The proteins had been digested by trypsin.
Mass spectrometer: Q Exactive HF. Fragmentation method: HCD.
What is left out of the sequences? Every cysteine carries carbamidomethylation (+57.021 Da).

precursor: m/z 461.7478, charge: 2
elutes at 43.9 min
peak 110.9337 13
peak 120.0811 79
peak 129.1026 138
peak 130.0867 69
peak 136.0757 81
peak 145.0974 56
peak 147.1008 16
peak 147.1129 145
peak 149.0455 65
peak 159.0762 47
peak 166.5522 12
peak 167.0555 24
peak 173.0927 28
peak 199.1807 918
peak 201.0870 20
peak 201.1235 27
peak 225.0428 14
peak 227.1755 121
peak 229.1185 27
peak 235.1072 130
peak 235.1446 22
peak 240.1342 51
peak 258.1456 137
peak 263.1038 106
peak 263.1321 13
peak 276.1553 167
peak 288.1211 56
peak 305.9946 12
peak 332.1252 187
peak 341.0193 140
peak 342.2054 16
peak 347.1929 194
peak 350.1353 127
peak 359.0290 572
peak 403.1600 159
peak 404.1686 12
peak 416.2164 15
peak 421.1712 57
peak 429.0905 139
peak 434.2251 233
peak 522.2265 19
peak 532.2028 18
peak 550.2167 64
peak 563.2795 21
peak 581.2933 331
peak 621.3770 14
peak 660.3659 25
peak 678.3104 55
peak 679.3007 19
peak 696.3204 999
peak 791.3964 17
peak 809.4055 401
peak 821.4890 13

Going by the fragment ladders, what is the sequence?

The precursor m/z of 461.7478 at charge 2+ translates to a neutral mass of 921.481 Da.

y ions read from the C-terminal end; the starting point is water plus a proton (19.018):
y1 147.1129: +128.0951 = K
y2 276.1553: +129.0424 = E
y3 347.1929: +71.0376 = A
y4 434.2251: +87.0322 = S
y5 581.2933: +147.0682 = F
y6 696.3204: +115.0271 = D
y7 809.4055: +113.0851 = L/I
From the final y ion to the full peptide (MH+): 113.08 = L/I

The b series is read from the N-terminus and starts from a proton (1.007):
b2 227.1755: +226.1682 = possibly L/I + L/I
b3 342.2054: +115.0299 = D

The peptide IIDFSAEK is the match, with a theoretical mass of 921.481 Da. The masses do not tell L from I, so that choice is not read from the ladders.

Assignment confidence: confident
Assigned peaks:
  120.0811 imm. F
  129.1026 y1-H2O
  130.0867 y1-NH3
  147.1129 y1
  159.0762 internal SA
  173.0927 internal AE-CO
  199.1807 a2
  201.0870 internal AE
  201.1235 internal ID-CO
  227.1755 b2
  229.1185 internal ID
  235.1072 internal FS
  258.1456 y2-H2O
  263.1038 internal DF
  276.1553 y2
  288.1211 internal SAE
  332.1252 internal DFS-H2O
  342.2054 b3
  347.1929 y3
  350.1353 internal DFS
  416.2164 y4-H2O
  421.1712 internal DFSA
  434.2251 y4
  563.2795 y5-H2O
  581.2933 y5
  678.3104 y6-H2O
  679.3007 y6-NH3
  696.3204 y6
  791.3964 y7-H2O
  809.4055 y7